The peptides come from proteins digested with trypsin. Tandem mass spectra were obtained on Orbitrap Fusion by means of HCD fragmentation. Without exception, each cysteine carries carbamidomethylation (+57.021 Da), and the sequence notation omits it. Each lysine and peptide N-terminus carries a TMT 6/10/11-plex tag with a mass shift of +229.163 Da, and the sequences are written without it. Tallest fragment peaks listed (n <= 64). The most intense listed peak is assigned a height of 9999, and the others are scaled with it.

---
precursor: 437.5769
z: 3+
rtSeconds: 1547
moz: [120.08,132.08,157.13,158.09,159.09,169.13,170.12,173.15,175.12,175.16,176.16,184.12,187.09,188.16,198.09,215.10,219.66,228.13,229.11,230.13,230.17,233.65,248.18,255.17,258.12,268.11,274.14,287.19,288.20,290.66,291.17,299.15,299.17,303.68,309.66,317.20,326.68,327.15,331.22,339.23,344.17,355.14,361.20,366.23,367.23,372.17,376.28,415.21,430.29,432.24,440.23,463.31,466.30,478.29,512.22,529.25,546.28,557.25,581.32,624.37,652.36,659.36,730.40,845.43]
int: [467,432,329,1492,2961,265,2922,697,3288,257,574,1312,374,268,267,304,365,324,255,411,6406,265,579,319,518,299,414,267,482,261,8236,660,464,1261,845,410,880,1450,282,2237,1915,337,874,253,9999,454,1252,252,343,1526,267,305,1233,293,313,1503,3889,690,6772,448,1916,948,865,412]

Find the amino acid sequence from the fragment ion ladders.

Neutral precursor mass: 1309.709 Da, from m/z 437.5769 at charge 3+.

The y series is read from the C-terminus and starts from water plus a proton (19.018):
y1 175.12: +156.10 = R
y2 361.20: +186.08 = W
y3 432.24: +71.04 = A
y4 546.28: +114.04 = N
y5 659.36: +113.08 = L/I
y6 730.40: +71.04 = A
y7 845.43: +115.03 = D
Final y -> MH+: 465.29 = maybe H + V, after taking off the terminal +229.16; order not shown

b ions, from the N-terminus, starting at a proton (1.007):
b1 367.23: +366.22 = H with the terminal +229.16
b2 466.30: +99.07 = V
b3 581.32: +115.02 = D
b4 652.36: +71.04 = A

The spectrum matches HVDALNAWR, whose calculated mass is 1309.709 Da. The steps do not tell L from I, so the letters chosen there are not shown by the ladders.

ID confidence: 99%
Explained peaks: 158.09 (y1-NH3), 159.09 (immonium W), 175.12 (y1), 184.12 (b1++), 215.10 (internal-VD), 228.13 (internal-LN), 230.13 (internal-AW-CO), 230.17 (cleaved tag), 233.65 (b2++), 258.12 (internal-AW), 291.17 (b3++), 299.17 (internal-ALN), 326.68 (b4++), 339.23 (a1), 344.17 (y2-NH3), 361.20 (y2), 367.23 (b1), 372.17 (internal-NAW), 415.21 (y3-NH3), 432.24 (y3), 466.30 (b2), 529.25 (y4-NH3), 546.28 (y4), 581.32 (b3), 624.37 (a4), 652.36 (b4), 659.36 (y5), 730.40 (y6), 845.43 (y7)